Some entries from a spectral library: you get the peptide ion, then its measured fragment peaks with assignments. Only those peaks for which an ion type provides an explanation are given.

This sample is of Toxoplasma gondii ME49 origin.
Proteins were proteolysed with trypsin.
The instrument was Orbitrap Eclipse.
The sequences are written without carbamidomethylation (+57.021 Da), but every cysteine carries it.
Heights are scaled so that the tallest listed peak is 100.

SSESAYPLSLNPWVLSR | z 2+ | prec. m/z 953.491
136.0754|5 "imm Y"
175.0707|1 "b(2)"
175.1187|4 "y(1)"
183.1490|2 "internal PL-CO"
199.0716|2 "internal SE-H2O"
211.1439|3 "internal PL"
217.0816|2 "internal SE"
262.1510|2 "y(2)"
280.1653|1 "internal PLS-H2O"
286.1035|4 "b(3)-H2O"
298.1776|2 "internal PLS"
304.1176|2 "b(3)"
373.1370|3 "b(4)-H2O"
375.2353|3 "y(3)"
444.1734|5 "b(5)-H2O"
462.1851|3 "b(5)"
474.3051|1 "y(4)"
525.3038|2 "internal PLSLN"
607.2372|2 "b(6)-H2O"
625.2498|2 "b(6)"
641.3713|4 "y(11)++"
722.8986|2 "y(12)++"
757.4365|12 "y(6)"
854.4482|2 "y(7)-NH3"
871.4769|8 "y(7)"
984.5607|7 "y(8)"
1071.5939|11 "y(9)"
1184.6768|6 "y(10)"
1263.7103|2 "y(11)-H2O"
1281.7305|100 "y(11)"
1444.7930|15 "y(12)"
1515.8333|4 "y(13)"
1602.8561|2 "y(14)"
Posterior probability: 99%